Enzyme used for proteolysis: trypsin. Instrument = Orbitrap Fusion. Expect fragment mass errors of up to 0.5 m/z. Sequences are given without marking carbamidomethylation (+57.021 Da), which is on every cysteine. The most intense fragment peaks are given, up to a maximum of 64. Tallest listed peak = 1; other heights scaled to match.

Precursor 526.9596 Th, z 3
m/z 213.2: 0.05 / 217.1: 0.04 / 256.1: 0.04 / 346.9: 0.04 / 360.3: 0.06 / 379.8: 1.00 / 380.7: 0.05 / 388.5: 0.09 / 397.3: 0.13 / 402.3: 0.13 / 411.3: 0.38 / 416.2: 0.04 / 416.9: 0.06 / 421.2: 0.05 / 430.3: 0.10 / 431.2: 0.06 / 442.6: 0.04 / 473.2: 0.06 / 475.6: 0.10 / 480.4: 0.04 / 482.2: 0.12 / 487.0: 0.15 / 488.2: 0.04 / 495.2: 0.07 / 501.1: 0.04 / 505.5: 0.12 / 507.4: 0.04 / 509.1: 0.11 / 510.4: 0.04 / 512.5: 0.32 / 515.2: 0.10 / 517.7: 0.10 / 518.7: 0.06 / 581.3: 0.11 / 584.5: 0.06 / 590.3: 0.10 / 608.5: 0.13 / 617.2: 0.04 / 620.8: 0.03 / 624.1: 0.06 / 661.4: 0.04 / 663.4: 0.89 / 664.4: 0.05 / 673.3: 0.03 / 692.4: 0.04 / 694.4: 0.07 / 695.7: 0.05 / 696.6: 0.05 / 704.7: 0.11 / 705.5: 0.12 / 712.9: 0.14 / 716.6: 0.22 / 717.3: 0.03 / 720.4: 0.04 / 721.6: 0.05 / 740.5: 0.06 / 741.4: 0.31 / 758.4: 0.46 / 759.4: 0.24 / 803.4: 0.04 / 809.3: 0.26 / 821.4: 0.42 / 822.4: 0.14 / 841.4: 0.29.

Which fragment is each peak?
ion	m/z
y7++	379.8
y7	758.4
b7	821.4
b7++	411.3
y7 iso1	759.4
b7 iso1	822.4
b7-H2O++	402.3
y8++	430.3
y5	590.3
b6	720.4
y2-NH3	217.1
a3	256.1
y6	661.4
b12++	673.3

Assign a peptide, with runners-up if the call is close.
VALHIWTPAQDISK (confidence 99%)

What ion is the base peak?
The ion observed at m/z 379.8 is y7++. It represents the last 7 residues (PAQDISK), charge 2+.